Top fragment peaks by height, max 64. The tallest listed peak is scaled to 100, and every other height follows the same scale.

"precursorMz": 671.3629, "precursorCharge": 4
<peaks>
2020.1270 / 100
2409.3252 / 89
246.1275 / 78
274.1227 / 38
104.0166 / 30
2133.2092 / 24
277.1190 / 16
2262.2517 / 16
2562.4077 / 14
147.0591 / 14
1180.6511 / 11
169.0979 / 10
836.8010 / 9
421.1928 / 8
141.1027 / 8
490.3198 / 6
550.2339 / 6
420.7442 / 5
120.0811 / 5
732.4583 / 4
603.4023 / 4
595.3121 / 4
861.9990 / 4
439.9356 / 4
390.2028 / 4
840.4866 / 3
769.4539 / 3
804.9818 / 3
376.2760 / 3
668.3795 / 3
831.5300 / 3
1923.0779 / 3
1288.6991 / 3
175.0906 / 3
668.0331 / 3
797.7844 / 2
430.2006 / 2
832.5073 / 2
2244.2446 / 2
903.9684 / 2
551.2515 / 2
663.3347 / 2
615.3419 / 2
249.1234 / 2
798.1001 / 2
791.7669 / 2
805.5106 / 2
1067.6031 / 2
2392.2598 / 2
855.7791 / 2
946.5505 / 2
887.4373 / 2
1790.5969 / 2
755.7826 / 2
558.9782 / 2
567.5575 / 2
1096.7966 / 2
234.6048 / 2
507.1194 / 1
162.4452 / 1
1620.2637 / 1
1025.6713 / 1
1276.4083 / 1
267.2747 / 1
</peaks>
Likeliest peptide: C[Propionamide]VFELPAENAK[TMT6plex]PHDVEINK[TMT6plex]
Assignment confidence: 99%
Alternatives: none found
Modified residues: propionamide on C1, a TMT 6/10/11-plex tag on K11 and a TMT 6/10/11-plex tag on K19; Calculated mass: 2681.4253 Da; Explained intensity: 79%; Cleavages seen: 14 of 18; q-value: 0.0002; From protein: Vesicle-associated membrane protein-associated protein B (Vapb, Q9QY76); Residues: 121-139; Protein's organism: Mus musculus; Precursor neutral mass: 2681.422 Da; Residues the ladder does not order: A7-E8, P12-H13, D14-E16
Peak annotations:
120.0811: imm. F
141.1027: int PA-28
147.0591: a1
169.0979: int PA
246.1275: a2
249.1234: int FE-28
274.1227: b2
277.1190: int FE
376.2760: y1
390.2028: int FEL
421.1928: b3
490.3198: y2
550.2339: b4
603.4023: y3
769.4539: y9^2
804.9818: y10^2
836.8010: y18^3
861.9990: y11^2
946.5505: y6
1180.6511: y8
1923.0779: y13
2020.1270: y14
2133.2092: y15
2244.2446: y16-18
2262.2517: y16
2409.3252: y17

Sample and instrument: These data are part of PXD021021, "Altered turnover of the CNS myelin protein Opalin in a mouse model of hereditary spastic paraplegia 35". Biological source: Mus musculus. Conditions of this sample: material: brain myelin; mixed conditions: wild type and FA2H knockout at 6, 13 and 17 months. Digestion protease: trypsin. Measured on LTQ Orbitrap Velos. Fragments with a clear isotope pattern were recalculated as singly charged ions.